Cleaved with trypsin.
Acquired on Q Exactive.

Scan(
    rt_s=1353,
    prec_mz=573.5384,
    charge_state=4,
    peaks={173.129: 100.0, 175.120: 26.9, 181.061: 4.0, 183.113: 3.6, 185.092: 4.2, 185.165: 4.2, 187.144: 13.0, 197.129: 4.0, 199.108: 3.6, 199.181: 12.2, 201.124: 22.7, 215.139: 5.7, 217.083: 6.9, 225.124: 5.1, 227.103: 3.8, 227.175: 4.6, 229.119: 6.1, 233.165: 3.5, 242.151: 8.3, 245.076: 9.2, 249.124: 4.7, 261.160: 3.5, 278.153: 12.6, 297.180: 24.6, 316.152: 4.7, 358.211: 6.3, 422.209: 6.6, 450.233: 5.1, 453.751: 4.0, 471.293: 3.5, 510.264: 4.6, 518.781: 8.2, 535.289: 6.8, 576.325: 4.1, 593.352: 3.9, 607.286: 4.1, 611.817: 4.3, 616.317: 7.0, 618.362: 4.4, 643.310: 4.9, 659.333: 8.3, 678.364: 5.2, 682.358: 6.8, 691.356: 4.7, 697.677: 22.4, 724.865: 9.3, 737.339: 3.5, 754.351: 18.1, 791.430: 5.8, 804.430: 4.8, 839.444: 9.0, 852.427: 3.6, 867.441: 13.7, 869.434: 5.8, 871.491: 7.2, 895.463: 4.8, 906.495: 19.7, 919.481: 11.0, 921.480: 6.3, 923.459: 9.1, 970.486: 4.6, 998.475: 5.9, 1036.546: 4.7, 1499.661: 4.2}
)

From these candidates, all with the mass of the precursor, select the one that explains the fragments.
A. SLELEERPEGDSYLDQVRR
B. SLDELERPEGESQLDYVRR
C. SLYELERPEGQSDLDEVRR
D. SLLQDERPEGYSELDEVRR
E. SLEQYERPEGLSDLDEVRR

B, i.e. SLDELERPEGESQLDYVRR.

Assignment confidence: 99%
Annotated peaks: [(173.13, "a2"), (175.12, "y1"), (183.11, "b2-H2O"), (199.11, "int. PE-CO"), (201.12, "b2"), (217.08, "int. ES"), (227.10, "int. PE"), (229.12, "int. LD"), (242.15, "int. QL"), (245.08, "int. DE"), (297.18, "y4²⁺"), (316.15, "b3"), (422.21, "b7²⁺"), (510.26, "y8-NH3²⁺"), (518.78, "y8²⁺"), (576.33, "y4-NH3"), (593.35, "y4"), (611.82, "y10²⁺"), (616.32, "y15³⁺"), (659.33, "y16³⁺"), (691.36, "y5-NH3"), (697.68, "y17³⁺"), (724.87, "y12²⁺"), (804.43, "y6-NH3"), (867.44, "y14²⁺"), (923.46, "b8-NH3"), (1036.55, "y8")]